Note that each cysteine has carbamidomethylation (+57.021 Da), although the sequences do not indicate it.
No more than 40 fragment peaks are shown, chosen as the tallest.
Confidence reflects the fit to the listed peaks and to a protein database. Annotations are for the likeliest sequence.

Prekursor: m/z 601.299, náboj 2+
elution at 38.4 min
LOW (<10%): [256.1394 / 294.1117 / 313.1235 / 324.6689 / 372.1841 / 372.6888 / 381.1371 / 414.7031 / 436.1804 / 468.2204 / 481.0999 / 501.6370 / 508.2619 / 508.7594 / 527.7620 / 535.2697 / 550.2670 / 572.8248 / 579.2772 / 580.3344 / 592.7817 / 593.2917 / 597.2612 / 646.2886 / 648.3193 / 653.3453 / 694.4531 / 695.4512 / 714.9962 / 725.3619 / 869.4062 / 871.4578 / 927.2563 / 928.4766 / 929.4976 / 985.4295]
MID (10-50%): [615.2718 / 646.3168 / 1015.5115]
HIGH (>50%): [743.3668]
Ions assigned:
b3-18: 313.12
y6^2+: 372.18
y3: 436.18
int PPIC: 468.22
y9^2+: 508.26
y9^2+ isotope: 508.76
precursor-17^2+: 592.78
int PPICE: 597.26
y5: 646.32
b6: 653.35
y6-18: 725.36
y6: 743.37
y7: 871.46
y8: 928.48
y9: 1015.51
Potential peptides:
  WSGKPPICEK (50%)
  WSGKPPLCEK (50%)
Measured neutral mass: 1200.583 Da

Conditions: Sample conditions: organism: Macaca fascicularis; material: sperm. The enzyme used for digestion was trypsin. The mass spectrometer was timsTOF Pro.